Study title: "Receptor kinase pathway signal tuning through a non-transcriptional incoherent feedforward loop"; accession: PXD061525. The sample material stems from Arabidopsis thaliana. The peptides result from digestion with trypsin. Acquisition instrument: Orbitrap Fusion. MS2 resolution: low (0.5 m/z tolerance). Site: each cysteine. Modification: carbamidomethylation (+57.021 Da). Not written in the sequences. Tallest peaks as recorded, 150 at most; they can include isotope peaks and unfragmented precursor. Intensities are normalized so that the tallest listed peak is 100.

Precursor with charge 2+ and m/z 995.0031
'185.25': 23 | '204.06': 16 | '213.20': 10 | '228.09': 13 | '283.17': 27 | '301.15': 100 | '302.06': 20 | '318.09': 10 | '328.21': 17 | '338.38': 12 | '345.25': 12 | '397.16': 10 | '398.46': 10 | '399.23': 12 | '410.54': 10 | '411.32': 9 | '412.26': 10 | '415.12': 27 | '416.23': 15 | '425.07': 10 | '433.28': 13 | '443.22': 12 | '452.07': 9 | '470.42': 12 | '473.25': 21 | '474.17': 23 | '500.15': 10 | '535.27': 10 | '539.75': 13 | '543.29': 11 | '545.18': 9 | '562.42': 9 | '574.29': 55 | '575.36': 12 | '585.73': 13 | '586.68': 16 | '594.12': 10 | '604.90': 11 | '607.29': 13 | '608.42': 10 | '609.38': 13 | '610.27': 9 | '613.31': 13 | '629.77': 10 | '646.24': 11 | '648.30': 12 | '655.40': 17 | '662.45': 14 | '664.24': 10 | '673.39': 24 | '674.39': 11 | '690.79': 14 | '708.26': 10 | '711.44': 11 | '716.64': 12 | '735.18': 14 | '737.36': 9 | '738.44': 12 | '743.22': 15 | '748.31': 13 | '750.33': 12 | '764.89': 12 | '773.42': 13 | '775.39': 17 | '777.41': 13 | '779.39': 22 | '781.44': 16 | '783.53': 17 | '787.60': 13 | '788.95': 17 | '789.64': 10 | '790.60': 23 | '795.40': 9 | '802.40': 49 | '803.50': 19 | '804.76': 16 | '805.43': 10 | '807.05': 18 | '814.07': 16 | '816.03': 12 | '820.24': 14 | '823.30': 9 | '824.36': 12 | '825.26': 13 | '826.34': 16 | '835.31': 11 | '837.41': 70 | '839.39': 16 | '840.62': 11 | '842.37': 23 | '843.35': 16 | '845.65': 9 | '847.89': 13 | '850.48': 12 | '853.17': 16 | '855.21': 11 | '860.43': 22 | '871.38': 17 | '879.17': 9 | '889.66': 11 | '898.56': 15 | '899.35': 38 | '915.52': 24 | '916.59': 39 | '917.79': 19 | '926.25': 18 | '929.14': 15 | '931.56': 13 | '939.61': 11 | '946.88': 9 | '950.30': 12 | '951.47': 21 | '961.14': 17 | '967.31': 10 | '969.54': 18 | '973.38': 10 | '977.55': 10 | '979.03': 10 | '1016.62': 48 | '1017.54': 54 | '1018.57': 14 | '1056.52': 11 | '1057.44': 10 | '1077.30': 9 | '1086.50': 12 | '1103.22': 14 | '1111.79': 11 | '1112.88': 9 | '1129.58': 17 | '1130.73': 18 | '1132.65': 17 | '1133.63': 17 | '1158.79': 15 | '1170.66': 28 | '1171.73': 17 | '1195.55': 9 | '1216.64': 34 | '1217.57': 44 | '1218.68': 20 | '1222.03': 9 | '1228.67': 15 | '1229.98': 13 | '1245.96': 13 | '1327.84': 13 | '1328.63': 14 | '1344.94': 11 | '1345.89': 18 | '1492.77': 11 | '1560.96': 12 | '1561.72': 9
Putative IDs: {"IVDTSEQSLTIEVTGDPGK": "99%"}
Mods: none; Elemental formula: C84H141N21O34; Calculated monoisotopic mass: 1987.9950 Da; Mass error: -1.7 ppm; Backbone bonds with an ion: 13 of 18; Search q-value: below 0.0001; Neutral mass: 1987.992 Da
Assignments:
y(2) 204.06
y(3) 301.15
y(4) 416.23
y(5) 473.25
y(6) 574.29
y(7) 673.39
y(8) 802.40
y(9) 915.52
y(10) 1016.62
y(11) 1129.58
y(12) 1216.64
b(2) 213.20
b(3) 328.21
b(7) 773.42
b(8) 860.43
y(3)-H2O 283.17
y(4)-NH3 399.23
y(7)-H2O 655.40
b(8)-H2O 842.37
b(10)-H2O 1056.52
a(2) 185.25
y(6) M+1 575.36
y(7) M+1 674.39
y(8) M+1 803.50